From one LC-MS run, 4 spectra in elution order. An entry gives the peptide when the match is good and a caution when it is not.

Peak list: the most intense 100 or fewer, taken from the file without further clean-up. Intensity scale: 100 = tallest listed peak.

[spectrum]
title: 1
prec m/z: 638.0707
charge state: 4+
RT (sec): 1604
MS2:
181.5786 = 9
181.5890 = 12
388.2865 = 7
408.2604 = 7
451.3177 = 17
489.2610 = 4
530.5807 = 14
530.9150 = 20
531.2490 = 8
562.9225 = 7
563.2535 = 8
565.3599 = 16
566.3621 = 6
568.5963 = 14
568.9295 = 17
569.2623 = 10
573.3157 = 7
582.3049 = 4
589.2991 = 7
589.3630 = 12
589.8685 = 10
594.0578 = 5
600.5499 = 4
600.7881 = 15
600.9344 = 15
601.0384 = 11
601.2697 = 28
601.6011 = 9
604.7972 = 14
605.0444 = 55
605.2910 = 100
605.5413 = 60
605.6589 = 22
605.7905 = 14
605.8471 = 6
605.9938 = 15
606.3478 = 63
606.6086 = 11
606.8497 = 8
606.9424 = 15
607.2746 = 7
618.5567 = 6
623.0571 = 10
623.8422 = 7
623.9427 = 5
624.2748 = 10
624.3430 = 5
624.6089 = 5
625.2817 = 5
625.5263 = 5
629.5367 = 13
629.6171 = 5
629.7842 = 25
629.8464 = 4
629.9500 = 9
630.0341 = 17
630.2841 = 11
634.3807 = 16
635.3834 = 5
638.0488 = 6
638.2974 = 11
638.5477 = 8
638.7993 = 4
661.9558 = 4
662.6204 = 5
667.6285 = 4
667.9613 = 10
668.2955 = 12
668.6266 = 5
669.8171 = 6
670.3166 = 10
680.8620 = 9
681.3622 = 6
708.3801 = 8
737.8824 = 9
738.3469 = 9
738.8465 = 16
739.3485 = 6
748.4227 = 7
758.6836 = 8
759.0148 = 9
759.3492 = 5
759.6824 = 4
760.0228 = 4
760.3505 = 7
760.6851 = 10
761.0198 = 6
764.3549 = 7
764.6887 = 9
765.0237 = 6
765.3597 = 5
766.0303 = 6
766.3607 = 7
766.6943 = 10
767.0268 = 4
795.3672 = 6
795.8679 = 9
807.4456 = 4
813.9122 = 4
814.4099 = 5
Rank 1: [+304.2071]-TTSNVS[+79.9663]TNNTTNDHARK[+304.2071]
Match confidence: tentative, 55%
Next best: [+304.2071]-TTSNVST[+79.9663]NNTTNDHARK[+304.2071] [doubtful, 35%]
The doubt is over which residue is modified.
Interpreted peaks for the leading candidate: y1 at 451.3177; y4^2+ at 408.2604; y7^2+ at 573.3157; y8^2+ at 623.8422; y9^2+ at 680.8620; y10^2+ at 737.8824; b4 at 708.3801; b5 at 807.4456; y8^2+ isotope at 624.3430; y9^2+ isotope at 681.3622

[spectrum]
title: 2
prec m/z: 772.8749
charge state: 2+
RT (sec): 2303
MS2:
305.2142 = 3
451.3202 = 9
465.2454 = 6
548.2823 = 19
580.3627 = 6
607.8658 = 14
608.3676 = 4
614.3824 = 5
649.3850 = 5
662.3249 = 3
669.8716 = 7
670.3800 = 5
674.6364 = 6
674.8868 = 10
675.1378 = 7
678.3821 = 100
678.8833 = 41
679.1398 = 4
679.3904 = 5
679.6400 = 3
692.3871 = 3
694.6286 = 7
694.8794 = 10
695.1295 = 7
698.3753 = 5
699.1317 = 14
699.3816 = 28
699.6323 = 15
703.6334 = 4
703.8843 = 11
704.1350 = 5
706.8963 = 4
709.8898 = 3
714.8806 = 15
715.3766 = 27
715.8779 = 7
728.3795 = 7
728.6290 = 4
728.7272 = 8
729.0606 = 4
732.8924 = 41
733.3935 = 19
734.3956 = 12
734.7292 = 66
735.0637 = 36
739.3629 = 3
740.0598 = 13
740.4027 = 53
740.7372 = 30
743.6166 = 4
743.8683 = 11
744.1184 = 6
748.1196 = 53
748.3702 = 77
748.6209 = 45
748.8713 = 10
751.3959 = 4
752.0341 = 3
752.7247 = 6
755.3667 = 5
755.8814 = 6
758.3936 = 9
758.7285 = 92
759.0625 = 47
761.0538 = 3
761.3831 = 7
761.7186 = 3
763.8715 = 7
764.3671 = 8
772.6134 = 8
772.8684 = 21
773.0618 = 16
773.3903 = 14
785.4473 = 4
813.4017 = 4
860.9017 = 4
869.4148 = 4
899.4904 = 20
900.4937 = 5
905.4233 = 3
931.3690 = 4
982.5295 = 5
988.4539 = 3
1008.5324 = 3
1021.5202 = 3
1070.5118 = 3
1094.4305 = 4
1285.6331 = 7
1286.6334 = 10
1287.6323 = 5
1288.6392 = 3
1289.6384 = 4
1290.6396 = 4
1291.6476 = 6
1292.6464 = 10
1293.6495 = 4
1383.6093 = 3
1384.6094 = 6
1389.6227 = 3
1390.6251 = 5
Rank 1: [+304.2071]-C[+57.0215]T[+79.9663]NGNYK[+304.2071]
Match confidence: fairly confident, 90%
Precursor error: +0.1 ppm | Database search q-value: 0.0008 | Residues whose order the peaks leave open: G4-N5
Interpreted peaks: y1 at 451.3202; y2 at 614.3824; y4 at 785.4473; y5 at 899.4904; b1 at 465.2454; b5 at 931.3690; b6 at 1094.4305; y6-98 at 982.5295; b2-98 at 548.2823; b3-98 at 662.3249; precursor-18^2+ at 763.8715; precursor-17^2+ at 764.3671; intact tag at 305.2142; y5 isotope at 900.4937

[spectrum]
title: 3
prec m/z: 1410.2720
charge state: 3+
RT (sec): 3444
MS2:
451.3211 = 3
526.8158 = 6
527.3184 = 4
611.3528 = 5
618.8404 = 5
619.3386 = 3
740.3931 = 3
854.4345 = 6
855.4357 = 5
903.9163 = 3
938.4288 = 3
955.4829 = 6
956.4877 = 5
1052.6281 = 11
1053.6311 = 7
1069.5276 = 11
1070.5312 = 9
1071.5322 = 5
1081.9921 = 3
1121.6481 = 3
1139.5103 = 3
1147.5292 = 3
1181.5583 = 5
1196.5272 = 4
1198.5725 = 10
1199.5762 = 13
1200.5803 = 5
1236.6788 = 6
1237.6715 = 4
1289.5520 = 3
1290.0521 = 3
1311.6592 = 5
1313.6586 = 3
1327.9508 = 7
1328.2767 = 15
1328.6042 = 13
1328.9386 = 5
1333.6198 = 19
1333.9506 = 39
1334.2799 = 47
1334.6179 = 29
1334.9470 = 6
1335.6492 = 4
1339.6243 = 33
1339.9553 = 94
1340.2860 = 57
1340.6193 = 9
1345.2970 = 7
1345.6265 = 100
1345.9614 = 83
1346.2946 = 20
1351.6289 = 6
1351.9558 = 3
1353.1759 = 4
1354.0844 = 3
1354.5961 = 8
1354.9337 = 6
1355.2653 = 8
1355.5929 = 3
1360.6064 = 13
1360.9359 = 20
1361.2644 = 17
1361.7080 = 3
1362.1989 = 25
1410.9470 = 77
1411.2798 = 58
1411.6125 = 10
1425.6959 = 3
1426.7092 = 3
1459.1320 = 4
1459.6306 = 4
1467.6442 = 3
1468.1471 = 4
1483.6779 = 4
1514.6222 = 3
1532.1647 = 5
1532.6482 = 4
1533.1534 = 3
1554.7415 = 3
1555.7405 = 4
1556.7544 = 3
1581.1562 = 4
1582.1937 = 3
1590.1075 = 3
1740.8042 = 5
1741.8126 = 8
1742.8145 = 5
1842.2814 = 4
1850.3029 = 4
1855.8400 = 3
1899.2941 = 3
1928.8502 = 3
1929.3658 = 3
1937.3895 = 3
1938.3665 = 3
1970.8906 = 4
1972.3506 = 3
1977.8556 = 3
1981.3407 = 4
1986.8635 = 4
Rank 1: [+304.2071]-EAK[+304.2071]DS[+79.9663]DENNNS[+79.9663]SSNNNGEENIENTNEC[+57.0215]K[+304.2071]
Match confidence: doubtful, 35%
Next best: [+304.2071]-EAK[+304.2071]DS[+79.9663]DENNNSS[+79.9663]SNNNGEENIENTNEC[+57.0215]K[+304.2071] [doubtful, 30%]; [+304.2071]-EAK[+304.2071]DS[+79.9663]DENNNSSS[+79.9663]NNNGEENIENTNEC[+57.0215]K[+304.2071] [doubtful, 25%]
The doubt is over which residue is modified.
Interpreted peaks for the leading candidate: y1 at 451.3211; y2 at 611.3528; y3 at 740.3931; y4 at 854.4345; y5 at 955.4829; y6 at 1069.5276; y7 at 1198.5725; y8 at 1311.6592; y9 at 1425.6959; y10 at 1554.7415; y12 at 1740.8042; b4 at 1052.6281; b4^2+ at 526.8158; b5-98 at 1121.6481; b6-98 at 1236.6788; b6-98^2+ at 618.8404; b4^2+ isotope at 527.3184; b6-98^2+ isotope at 619.3386; y4 isotope at 855.4357; y5 isotope at 956.4877; b4 isotope at 1053.6311; y6 isotope at 1070.5312; y6 2nd isotope at 1071.5322; y7 isotope at 1199.5762; y7 2nd isotope at 1200.5803; b6-98 isotope at 1237.6715; y9 isotope at 1426.7092; y10 isotope at 1555.7405; y10 2nd isotope at 1556.7544; y12 isotope at 1741.8126; y12 2nd isotope at 1742.8145

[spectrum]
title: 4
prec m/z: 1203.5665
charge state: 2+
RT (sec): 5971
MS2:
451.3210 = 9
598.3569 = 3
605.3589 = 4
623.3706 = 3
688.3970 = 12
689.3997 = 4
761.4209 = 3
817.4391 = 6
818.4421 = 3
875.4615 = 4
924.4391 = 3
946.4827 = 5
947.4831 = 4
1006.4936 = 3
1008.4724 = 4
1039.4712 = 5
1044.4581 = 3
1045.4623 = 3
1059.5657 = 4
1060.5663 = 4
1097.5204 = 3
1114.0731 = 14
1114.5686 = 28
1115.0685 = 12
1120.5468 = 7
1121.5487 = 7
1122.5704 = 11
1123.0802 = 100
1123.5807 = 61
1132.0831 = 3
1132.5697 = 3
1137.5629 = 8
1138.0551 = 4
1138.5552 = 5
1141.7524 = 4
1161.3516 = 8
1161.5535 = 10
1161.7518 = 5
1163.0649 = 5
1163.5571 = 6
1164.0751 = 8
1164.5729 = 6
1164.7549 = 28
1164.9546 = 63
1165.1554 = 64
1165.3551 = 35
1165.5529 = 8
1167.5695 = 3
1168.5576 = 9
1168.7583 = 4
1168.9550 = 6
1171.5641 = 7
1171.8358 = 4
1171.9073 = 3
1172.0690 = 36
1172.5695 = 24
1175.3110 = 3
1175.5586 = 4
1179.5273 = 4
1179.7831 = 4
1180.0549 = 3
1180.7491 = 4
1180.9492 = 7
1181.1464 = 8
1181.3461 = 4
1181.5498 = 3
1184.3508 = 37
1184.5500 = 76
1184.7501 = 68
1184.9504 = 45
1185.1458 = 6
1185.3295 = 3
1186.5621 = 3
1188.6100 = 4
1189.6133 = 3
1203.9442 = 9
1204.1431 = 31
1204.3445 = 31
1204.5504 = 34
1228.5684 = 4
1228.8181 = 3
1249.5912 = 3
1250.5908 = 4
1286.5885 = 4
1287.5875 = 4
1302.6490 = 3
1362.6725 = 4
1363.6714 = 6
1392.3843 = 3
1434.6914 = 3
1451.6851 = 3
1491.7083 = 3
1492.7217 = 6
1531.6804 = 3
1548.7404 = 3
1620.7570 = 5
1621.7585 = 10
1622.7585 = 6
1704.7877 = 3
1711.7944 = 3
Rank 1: [+304.2071]-SNVT[+79.9663]EELENMNYM[+15.9949]K[+304.2071]
Match confidence: fairly confident, 90%
Precursor error: +1.8 ppm | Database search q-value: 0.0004 | Residues whose order the peaks leave open: S1-V3, N9-M10
Interpreted peaks: y1 at 451.3210; y2 at 598.3569; y3 at 761.4209; y4 at 875.4615; y6 at 1120.5468; y7 at 1249.5912; y8 at 1362.6725; y9 at 1491.7083; y10 at 1620.7570; b3 at 605.3589; b6 at 1044.4581; b8 at 1286.5885; b10 at 1531.6804; b4-98 at 688.3970; b5-98 at 817.4391; b6-98 at 946.4827; b7-98 at 1059.5657; b8-98 at 1188.6100; b9-98 at 1302.6490; precursor-64^2+ at 1171.5641; b4-98 isotope at 689.3997; b5-98 isotope at 818.4421; b6-98 isotope at 947.4831; b6 isotope at 1045.4623; b7-98 isotope at 1060.5663; y6 isotope at 1121.5487; b8-98 isotope at 1189.6133; y7 isotope at 1250.5908; b8 isotope at 1287.5875; y8 isotope at 1363.6714; y10 isotope at 1621.7585; y10 2nd isotope at 1622.7585

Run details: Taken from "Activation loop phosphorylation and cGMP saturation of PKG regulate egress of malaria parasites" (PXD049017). The sample derives from Plasmodium falciparum 3D7. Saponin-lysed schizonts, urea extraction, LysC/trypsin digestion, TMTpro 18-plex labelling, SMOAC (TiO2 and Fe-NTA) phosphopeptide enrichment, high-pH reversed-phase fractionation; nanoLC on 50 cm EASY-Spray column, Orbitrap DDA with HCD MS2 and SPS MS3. Conditions of this sample: strain: 3D7; material: schizonts; treatment: compound 2 for 2 h then washout for 15 min; extract: phosphopeptides (SMOAC TiO2 and Fe-NTA), high pH reversed-phase fraction; tmt mix: PKG-GFP control, pkg T695A and pkg T695E lines (rapamycin treated), 3 biological x 2 technical replicates; fraction: 4. Digestion was done with trypsin. The instrument was Orbitrap Eclipse, and the fragmentation method was CID.